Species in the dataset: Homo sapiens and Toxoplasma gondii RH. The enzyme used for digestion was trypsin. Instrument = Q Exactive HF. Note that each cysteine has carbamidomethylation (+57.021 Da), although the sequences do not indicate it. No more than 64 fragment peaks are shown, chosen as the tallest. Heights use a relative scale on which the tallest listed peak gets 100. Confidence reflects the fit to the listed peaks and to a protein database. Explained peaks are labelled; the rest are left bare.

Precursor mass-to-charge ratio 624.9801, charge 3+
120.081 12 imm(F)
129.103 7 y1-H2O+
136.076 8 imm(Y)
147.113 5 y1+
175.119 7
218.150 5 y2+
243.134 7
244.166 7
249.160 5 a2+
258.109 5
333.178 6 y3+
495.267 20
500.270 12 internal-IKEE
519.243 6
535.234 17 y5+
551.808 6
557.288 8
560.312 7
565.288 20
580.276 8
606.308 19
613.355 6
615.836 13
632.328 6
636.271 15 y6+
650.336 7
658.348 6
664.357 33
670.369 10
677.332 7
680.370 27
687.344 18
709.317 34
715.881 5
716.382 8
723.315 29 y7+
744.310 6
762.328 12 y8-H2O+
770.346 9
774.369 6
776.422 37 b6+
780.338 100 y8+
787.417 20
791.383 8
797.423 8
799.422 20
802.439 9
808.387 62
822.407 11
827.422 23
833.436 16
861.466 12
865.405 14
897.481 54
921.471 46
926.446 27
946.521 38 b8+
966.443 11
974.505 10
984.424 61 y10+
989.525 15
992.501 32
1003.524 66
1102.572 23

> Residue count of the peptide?
It contains 17 residues.

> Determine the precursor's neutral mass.
First m/z − 1.00728, then × 3: 1871.918 Da.

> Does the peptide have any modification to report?
No, none to report.

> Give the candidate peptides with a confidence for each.
1. YIKEEILGFGSTSDDAK: 0.99